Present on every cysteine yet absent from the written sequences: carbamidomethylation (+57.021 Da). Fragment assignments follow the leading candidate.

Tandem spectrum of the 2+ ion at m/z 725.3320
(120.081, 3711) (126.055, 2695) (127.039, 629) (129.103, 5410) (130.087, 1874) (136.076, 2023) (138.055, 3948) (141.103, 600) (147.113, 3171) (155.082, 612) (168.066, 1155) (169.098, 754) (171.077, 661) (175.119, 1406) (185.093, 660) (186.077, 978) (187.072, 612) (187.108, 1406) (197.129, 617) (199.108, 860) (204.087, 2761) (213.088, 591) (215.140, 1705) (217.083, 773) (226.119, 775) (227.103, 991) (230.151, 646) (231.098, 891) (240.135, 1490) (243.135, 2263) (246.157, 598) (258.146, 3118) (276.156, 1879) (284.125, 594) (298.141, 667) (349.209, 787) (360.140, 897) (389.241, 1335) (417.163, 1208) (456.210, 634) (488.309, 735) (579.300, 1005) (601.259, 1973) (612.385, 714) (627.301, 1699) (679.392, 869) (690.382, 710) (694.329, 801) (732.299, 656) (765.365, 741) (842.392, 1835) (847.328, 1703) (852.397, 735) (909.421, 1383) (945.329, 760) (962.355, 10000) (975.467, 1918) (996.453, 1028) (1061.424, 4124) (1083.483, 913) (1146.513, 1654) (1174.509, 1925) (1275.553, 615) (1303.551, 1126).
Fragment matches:
962.355	b8
129.103	y1-H2O
1061.424	b9
147.113	y1
258.146	y2-H2O
601.259	b5
1174.509	b10
276.156	y2
130.087	y1-NH3
847.328	b7
1146.513	a10
389.241	y3
1303.551	b11
945.329	b8-NH3
488.309	y4
732.299	b6
1275.553	y11-H2O
Leading candidate: RAEEDMDDVLEK (very strong)
Modified residues: none
Elemental formula: C58H96N16O25S
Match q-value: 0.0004
Protein: Microtubule-associated protein 1B (Map1b, P14873)
Location: 996-1007
Peptide ends: one end was not made by the enzyme

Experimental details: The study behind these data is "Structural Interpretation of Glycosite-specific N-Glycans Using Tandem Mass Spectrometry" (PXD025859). Conditions of this sample: organism: Mus musculus; material: brain; treatment: sialidase. Proteins were proteolysed with trypsin. Spectra were recorded on Orbitrap Fusion Lumos using HCD fragmentation.